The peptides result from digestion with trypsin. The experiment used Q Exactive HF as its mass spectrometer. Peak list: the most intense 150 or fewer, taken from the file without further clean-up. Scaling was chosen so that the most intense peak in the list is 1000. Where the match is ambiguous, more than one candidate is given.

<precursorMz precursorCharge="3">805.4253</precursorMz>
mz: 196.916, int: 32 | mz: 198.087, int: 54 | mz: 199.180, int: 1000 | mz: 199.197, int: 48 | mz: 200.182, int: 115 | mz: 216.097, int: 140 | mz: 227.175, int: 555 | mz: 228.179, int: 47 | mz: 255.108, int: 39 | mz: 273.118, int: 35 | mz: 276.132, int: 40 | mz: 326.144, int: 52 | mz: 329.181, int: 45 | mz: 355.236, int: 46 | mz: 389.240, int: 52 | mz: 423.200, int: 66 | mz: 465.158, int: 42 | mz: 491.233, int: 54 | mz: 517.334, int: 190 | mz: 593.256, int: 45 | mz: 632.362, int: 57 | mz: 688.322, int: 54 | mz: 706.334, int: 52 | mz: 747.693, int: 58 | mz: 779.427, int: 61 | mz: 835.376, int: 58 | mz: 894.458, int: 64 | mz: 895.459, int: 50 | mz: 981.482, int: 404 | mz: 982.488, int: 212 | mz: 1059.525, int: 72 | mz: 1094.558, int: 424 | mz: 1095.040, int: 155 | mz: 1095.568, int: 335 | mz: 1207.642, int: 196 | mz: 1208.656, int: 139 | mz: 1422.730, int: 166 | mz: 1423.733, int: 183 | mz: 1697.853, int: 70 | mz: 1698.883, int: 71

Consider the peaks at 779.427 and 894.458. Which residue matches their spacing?
Between the peaks lies a gap of 115.031, matching aspartate (D), for which the residue mass is 115.027.

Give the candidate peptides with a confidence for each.
LLAGSQFFQSQLISDFDKLEK (secure)

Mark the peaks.
- int. SQ-18, 198.087
- a2, 199.180
- a2 M+1, 200.182
- int. SQ, 216.097
- b2, 227.175
- b2 M+1, 228.179
- int. GSQ-18, 255.108
- int. GSQ, 273.118
- int. QF, 276.132
- int. SQL, 329.181
- b4, 355.236
- y3, 389.240
- int. QFF, 423.200
- int. SDFD, 465.158
- y4, 517.334
- y5, 632.362
- y6, 779.427
- y7, 894.458
- y7 M+1, 895.459
- y8, 981.482
- y8 M+1, 982.488
- y9, 1094.558
- y9 M+1, 1095.568
- y10, 1207.642
- y12, 1422.730
- y12 M+1, 1423.733
- y14, 1697.853

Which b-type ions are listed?
b2 and b4.

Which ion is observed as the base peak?
The ion a2 gives the peak at m/z 199.180; it corresponds to the first 2 residues (LL), charge 1+, minus CO.

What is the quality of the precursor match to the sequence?
Theoretical m/z = 805.4249, thus error = +0.5 ppm.